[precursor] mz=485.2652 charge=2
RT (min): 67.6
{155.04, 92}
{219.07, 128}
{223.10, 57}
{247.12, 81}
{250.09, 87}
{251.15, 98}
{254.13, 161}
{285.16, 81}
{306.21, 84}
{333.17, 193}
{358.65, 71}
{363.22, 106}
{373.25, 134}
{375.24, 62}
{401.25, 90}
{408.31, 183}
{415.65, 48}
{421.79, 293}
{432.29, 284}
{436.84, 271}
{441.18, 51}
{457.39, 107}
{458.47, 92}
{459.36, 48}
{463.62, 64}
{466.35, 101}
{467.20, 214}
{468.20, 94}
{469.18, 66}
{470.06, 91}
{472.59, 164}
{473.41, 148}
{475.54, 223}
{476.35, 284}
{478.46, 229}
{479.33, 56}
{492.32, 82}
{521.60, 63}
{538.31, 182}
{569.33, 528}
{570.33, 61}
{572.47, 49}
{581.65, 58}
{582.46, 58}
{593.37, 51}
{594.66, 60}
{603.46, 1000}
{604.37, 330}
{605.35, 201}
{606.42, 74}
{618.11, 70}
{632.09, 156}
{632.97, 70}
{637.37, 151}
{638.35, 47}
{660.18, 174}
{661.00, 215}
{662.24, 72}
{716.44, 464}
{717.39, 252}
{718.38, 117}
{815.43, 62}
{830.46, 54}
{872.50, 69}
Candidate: PGVFHVSAR
Probability: 0.99
PTMs: none; Calculated mass: 968.5192 Da; Error: -3.5 ppm; Share of listed intensity explained: 39%; Bond coverage: 6 of 8; Source protein: Pyruvate:ferredoxin oxidoreductase (pfo, Q183B6); Precursor neutral mass: 968.516 Da; Specificity: one end was not made by the enzyme
Identified fragments: {"b2": 155.04, "b3": 254.13, "y5++": 285.16, "y3": 333.17, "y6++": 358.65, "a4": 373.25, "b4": 401.25, "y7++": 408.31, "y4": 432.29, "y8++": 436.84, "p-H2O++": 476.35, "b5": 538.31, "y5": 569.33, "y5 isotope": 570.33, "b6": 637.37, "b6 isotope": 638.35, "y6": 716.44, "y6 isotope": 717.39, "y7": 815.43, "y8": 872.50}

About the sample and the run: The sample originates from Clostridioides difficile 630. Sample conditions: strain: 630Δerm; material: cells; extract: cytosolic protein fraction; medium: brain heart infusion (BHI) complex medium; time: late exponential phase; internal standard: 15N-labelled cells grown on 15N-CDCM. Enzyme used for proteolysis: trypsin. Mass spectrometer: LTQ Orbitrap Velos. Fragmentation method: CID. MS2 resolution: low (0.5 m/z tolerance).